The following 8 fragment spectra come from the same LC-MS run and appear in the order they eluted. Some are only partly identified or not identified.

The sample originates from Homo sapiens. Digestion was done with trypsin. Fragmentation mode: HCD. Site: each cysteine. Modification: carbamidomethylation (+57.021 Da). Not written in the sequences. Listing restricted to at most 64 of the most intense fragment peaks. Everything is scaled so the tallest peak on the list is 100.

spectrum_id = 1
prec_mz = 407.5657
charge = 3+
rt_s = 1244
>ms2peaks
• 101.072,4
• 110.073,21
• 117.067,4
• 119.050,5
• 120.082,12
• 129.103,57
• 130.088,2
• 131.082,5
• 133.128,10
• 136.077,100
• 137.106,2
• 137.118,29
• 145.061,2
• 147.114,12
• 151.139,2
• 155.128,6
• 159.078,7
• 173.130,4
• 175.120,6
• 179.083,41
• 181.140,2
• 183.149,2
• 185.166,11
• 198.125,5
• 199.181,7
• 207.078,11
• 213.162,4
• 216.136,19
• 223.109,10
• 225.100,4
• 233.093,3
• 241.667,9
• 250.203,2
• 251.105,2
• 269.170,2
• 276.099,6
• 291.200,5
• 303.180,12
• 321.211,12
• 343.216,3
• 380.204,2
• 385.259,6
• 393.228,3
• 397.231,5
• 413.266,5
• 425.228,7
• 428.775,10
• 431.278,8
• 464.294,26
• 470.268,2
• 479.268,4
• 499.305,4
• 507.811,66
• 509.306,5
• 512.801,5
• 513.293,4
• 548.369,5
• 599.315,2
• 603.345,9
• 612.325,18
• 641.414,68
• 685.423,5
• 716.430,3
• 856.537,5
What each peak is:
  136.077 imm Y
  641.414 y6
  507.811 y10++
  179.083 a1
  464.294 y9++
  216.136 internal-SK
  303.180 y3
  321.211 y6++
  207.078 b1
  428.775 y8++
  431.278 y4
  159.078 internal-SA
  276.099 b2-H2O
  175.120 y1
  385.259 y7++
  131.082 internal-SA-CO
  413.266 y4-H2O
  198.125 internal-SK-H2O
  856.537 y8
  479.268 b9-H2O++
Best hit: (+43.01)-YSASKPLKGAR
P(correct): 99%
Formula: C53H89N17O16

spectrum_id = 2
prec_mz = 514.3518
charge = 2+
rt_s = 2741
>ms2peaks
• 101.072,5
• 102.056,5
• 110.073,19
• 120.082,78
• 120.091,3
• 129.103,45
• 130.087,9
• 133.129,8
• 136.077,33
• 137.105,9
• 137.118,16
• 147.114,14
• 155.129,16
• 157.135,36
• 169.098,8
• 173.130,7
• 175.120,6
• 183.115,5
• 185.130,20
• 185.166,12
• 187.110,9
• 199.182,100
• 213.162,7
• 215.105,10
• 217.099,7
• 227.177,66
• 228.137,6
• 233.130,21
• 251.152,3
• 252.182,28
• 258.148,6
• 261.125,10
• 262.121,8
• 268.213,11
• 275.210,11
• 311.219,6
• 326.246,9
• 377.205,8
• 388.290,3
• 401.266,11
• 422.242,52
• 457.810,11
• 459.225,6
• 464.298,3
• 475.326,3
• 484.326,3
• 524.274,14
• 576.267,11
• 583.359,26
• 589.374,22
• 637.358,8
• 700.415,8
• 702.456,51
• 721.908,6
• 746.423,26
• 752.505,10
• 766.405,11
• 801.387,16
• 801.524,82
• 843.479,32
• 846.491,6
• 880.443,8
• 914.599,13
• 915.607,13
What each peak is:
  199.182 a2
  801.524 y7
  227.177 b2
  702.456 y6
  129.103 y1-H2O
  589.374 y5
  147.114 y1
  915.607 y8 M+1
  914.599 y8
  401.266 y7++
  275.210 y2
  457.810 y8++
  326.246 b3
  130.087 y1-NH3
  475.326 y4
  388.290 y3
Best hit: LLVLNSLKK
P(correct): 50%
Alternatives: LIVLNSLKK - 50%
The I/L forms fit the peaks equally well.

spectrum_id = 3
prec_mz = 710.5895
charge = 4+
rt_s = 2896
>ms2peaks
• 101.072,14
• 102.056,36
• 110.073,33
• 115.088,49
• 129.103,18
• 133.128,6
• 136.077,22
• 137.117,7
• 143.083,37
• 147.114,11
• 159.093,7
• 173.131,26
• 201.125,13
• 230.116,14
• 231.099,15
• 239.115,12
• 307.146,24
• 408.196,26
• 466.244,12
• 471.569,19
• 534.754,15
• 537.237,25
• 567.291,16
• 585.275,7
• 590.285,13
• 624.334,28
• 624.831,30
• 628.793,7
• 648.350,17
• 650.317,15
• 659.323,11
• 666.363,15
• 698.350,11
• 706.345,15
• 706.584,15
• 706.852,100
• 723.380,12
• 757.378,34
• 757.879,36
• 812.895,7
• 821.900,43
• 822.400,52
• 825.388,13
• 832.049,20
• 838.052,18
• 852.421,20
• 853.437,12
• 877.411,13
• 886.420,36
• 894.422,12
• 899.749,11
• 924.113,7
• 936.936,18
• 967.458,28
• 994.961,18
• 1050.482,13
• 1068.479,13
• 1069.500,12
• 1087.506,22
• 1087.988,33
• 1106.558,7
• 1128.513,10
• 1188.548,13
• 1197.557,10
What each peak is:
  706.852 y10++
  822.400 y12++ M+1
  115.088 a2
  821.900 y12++
  143.083 b2
  757.879 y11++ M+1
  886.420 y13++
  102.056 imm E
  757.378 y11++
  110.073 imm H
  967.458 b10
  173.131 internal-TV-CO
  408.196 y3
  537.237 y4
  307.146 y2
  1087.506 y17++
  852.421 b9
  471.569 y10+++
  936.936 y14++
  129.103 y1-H2O
  648.350 b7-H2O
  567.291 b6
  666.363 b7
  650.317 y5
  534.754 b11++
  231.099 internal-TE
  230.116 b3
  877.411 y13-H2O++
  1068.479 b11
  1050.482 b11-H2O
  201.125 internal-TV
  723.380 b8
  466.244 b5
  239.115 internal-HT
  698.350 y10-NH3++
  147.114 y1
  899.749 y22+++
  1197.557 b12
  1128.513 y18-NH3++
  159.093 imm W
  812.895 y12-H2O++
Best hit: AASVHTVGEDTEETPHRWWIETCK
P(correct): 99%
Formula: C123H183N35O41S

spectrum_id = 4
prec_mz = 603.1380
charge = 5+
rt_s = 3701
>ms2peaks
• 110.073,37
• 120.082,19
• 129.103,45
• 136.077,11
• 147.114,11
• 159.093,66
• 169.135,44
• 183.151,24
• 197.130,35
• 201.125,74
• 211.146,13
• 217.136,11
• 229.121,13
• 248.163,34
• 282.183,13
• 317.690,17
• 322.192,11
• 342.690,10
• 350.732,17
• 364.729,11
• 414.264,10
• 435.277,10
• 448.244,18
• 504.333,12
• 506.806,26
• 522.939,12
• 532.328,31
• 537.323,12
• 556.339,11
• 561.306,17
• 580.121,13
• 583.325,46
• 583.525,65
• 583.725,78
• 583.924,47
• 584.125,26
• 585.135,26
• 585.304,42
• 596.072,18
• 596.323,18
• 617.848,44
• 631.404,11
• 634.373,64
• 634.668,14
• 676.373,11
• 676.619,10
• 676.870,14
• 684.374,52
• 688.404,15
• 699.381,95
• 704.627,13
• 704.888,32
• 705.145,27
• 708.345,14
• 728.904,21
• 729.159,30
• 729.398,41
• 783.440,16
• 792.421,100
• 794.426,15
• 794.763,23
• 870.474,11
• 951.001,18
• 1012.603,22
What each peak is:
  583.725 y28^5 M+2
  583.525 y28^5 M+1
  684.374 y6
  583.924 y28^5 M+3
  583.325 y28^5
  129.103 y1-H2O
  169.135 a2
  585.304 y5
  110.073 imm H
  197.130 b2
  248.163 y2
  532.328 internal-PLALH
  794.763 y23+++ M+1
  120.082 imm F
  951.001 y18++
  448.244 y4
  783.440 y7
  794.426 y23+++
  708.345 y14++
  282.183 internal-PLA
  147.114 y1
  364.729 b7++
  556.339 b11++
  322.192 internal-ALH
  870.474 y8
  435.277 internal-LALH
  342.690 y6++
  414.264 b8++
Best hit: VPLALHPVVGQPFLKAEGSSNSVVHAETK
P(correct): 90%
Formula: C136H219N37O40

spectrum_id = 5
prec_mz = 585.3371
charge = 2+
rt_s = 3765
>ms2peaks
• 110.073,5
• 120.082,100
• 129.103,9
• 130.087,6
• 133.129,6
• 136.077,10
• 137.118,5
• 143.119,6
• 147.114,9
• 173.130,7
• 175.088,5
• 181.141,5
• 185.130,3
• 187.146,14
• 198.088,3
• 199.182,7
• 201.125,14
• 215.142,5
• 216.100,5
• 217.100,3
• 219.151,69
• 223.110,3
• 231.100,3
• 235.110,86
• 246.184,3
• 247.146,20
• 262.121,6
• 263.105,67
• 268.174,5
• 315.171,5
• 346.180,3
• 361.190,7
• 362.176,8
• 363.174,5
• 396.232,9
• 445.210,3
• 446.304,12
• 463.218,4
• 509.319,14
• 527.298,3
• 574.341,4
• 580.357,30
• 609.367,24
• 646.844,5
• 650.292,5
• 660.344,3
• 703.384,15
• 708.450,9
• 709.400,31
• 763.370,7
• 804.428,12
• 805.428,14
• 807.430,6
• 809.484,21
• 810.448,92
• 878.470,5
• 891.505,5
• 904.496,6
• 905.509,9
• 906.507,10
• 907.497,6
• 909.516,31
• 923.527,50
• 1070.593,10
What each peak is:
  120.082 imm F
  219.151 a2
  923.527 y8
  609.367 y5
  809.484 y7
  247.146 b2
  446.304 y4
  1070.593 y9
  906.507 y8-NH3
  136.077 imm Y
  147.114 y1
  905.509 y8-H2O
  129.103 y1-H2O
  361.190 b3
  130.087 y1-NH3
  315.171 internal-NTV
  445.210 b4-NH3
  246.184 y2
Best hit: VFNTVYSLVK
P(correct): 99%
Formula: C56H88N12O15

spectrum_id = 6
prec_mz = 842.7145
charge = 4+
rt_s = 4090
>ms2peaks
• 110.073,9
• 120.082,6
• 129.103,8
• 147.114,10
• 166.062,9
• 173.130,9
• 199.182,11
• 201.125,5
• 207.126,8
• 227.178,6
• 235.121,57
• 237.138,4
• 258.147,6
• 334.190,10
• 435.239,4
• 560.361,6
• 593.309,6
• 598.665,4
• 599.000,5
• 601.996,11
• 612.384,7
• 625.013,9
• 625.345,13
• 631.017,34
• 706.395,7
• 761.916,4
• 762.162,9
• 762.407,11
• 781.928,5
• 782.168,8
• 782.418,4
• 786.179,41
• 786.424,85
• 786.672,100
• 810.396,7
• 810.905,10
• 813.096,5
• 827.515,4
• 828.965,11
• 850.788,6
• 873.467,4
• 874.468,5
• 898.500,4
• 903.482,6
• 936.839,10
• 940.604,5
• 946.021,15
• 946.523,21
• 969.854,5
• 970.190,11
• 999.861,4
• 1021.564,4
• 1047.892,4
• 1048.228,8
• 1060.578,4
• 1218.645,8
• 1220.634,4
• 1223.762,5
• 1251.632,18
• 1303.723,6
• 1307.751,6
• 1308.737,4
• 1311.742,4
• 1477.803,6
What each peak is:
  631.017 y18+++
  946.523 y18++ M+1
  946.021 y18++
  625.345 b12++
  970.190 y28+++ M+1
  828.965 y16++
  199.182 a2
  334.190 internal-PHV
  147.114 y1
  936.839 y27+++
  110.073 imm H
  1048.228 y30+++ M+1
  129.103 y1-H2O
  1218.645 y23++
  612.384 y11++
  258.147 y2-NH3
  1477.803 b14
  227.178 b2
  560.361 b5
  593.309 internal-PHVTSA
  940.604 y8
  969.854 y28+++
  599.000 y17+++ M+1
  1223.762 y11
  827.515 y7
  1047.892 y30+++
  598.665 y17+++
  435.239 internal-PHVT
Best hit: LIPHVTSAISTELDPHGMSASPSVISRPIVQK
P(correct): 90%
Formula: C148H247N41O46S

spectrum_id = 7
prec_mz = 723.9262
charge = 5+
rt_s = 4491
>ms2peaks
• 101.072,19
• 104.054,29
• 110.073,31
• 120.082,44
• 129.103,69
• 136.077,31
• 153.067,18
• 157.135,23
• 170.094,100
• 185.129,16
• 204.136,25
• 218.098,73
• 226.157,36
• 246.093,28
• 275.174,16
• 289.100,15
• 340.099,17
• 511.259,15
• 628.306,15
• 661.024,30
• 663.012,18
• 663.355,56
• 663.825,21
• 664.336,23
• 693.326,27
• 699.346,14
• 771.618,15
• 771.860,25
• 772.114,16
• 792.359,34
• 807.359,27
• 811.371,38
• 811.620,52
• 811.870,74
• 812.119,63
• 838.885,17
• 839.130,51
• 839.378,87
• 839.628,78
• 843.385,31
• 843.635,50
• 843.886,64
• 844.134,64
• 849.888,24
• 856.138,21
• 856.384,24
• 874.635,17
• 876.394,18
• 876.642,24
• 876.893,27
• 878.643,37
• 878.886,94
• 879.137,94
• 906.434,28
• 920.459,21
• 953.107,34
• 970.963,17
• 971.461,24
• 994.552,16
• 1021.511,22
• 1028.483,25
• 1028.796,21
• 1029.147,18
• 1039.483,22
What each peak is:
  218.098 a2
  129.103 y1-H2O
  120.082 imm F
  953.107 y25+++
  792.359 y7
  110.073 imm H
  136.077 imm Y
  104.054 imm M
  246.093 b2
  906.434 y17++
  693.326 y19+++
  204.136 y2
  849.888 y16++
  971.461 y18++ M+1
  856.384 b7
  1039.483 y19++
  1021.511 y9
  663.825 y12++
  920.459 y8
  101.072 imm Q
  970.963 y18++
  275.174 y3
  628.306 y11++
  511.259 y9++
  699.346 y13++
Best hit: NMQCPKPDCMYLHELGDEAASFTKEEMQAGK
P(correct): 90%
Formula: C151H235N41O52S5

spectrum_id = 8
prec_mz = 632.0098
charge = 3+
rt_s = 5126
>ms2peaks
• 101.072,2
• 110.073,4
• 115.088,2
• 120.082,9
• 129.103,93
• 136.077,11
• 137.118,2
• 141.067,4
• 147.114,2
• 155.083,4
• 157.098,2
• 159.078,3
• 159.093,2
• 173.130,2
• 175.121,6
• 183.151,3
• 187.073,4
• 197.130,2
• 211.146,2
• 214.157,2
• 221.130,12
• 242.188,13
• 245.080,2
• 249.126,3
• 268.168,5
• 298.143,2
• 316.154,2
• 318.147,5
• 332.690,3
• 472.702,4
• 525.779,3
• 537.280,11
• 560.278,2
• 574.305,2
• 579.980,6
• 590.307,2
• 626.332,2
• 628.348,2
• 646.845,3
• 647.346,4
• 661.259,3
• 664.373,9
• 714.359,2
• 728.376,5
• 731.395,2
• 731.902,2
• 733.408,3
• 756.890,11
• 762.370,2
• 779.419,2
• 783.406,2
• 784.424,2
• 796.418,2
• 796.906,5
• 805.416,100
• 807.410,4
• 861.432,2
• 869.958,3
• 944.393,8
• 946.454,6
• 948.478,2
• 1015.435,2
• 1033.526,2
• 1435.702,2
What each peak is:
  805.416 y13++
  129.103 a1
  756.890 y12++
  537.280 y13+++
  136.077 imm Y
  664.373 y4
  120.082 imm F
  175.121 y1
  579.980 y14+++
  318.147 internal-PGY
  728.376 y11++
  796.906 y13-NH3++
  268.168 b2-NH3
  155.083 internal-PG
  647.346 y4-NH3
  332.690 y4++
  525.779 y8++
  646.845 y10++
  560.278 internal-PGYLE
  298.143 internal-TVD-H2O
  626.332 p-NH3+++
  796.418 y13-H2O++
  157.098 b1
  316.154 internal-TVD
  159.093 imm W
  590.307 y9++
  762.370 y5-NH3
  1033.526 y8-NH3
Best hit: (+43.01)-LKPGYLEATVDWFRR
P(correct): 99%
Formula: C88H132N24O23